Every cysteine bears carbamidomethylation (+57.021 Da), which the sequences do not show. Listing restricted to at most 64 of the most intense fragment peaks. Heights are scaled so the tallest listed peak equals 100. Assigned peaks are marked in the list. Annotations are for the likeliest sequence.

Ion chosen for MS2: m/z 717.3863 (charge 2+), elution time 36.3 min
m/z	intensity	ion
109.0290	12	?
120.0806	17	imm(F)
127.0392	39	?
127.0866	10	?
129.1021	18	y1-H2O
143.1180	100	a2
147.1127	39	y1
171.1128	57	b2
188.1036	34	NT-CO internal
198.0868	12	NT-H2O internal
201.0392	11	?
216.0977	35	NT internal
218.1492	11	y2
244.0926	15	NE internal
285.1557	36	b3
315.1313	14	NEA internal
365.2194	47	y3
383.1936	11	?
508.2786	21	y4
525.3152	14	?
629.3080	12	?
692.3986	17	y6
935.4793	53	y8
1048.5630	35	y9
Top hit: AVNTLNEALE[+14.0157]FAK (0.90)
Precursor error: +1.3 ppm; Intensity explained: 84%; Protein match: Carbamoyl-phosphate synthase [ammonia], mitochondrial (CPS1, P31327); Organism: Homo sapiens; Stretches of unproven order: A1-V2, N6-E7, A8-L9

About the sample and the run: In terms of species, the sample is from Homo sapiens. Sample conditions: strain: 5-8F nasopharyngeal carcinoma cell line; material: cell lysate; health: nasopharyngeal carcinoma; extract: anti-EphA2 co-immunoprecipitate, SDS-PAGE in-gel tryptic digest. Enzyme used for proteolysis: trypsin. Data were collected with HCD fragmentation on Q Exactive.